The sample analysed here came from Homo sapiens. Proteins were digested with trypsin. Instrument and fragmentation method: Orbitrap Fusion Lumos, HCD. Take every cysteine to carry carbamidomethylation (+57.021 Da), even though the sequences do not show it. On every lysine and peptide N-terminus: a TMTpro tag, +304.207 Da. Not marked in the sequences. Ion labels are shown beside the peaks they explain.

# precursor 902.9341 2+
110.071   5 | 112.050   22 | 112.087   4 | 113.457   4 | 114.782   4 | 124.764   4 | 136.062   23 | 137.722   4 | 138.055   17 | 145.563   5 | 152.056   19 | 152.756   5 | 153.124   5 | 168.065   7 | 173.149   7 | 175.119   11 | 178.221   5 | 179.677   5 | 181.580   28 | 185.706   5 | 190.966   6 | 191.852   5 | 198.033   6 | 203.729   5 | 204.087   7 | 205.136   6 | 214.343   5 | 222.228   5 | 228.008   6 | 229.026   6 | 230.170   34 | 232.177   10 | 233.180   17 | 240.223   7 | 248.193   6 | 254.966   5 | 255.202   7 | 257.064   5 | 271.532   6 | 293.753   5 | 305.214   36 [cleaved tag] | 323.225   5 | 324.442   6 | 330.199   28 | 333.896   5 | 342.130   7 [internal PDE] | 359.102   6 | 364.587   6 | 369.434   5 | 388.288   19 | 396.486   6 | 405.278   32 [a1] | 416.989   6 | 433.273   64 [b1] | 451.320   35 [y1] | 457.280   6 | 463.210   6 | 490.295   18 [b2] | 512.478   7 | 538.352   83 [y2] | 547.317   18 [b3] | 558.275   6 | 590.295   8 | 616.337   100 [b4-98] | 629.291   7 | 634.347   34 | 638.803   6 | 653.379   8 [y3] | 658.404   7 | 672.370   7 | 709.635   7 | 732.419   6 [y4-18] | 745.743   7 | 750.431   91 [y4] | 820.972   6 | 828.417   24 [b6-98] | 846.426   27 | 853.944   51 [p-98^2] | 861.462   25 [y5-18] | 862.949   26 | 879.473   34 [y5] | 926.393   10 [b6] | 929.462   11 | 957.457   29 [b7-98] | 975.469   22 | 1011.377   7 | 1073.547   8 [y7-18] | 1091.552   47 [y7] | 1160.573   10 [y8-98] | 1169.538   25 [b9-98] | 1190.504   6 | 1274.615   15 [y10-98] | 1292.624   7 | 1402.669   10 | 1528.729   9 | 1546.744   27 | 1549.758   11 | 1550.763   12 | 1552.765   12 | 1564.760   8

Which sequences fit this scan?
QGGS(+79.97)PDEPDSK - 0.99

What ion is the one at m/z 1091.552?
m/z: 1091.552 | Ion: y7 | Description: the last 7 residues (PDEPDSK), charge 1+

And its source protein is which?
A-kinase anchor protein 8-like (AKAP8L, Q9ULX6), residues 280 to 290.

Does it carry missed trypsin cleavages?
None.

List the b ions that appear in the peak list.
b1, b2, b3 and b6.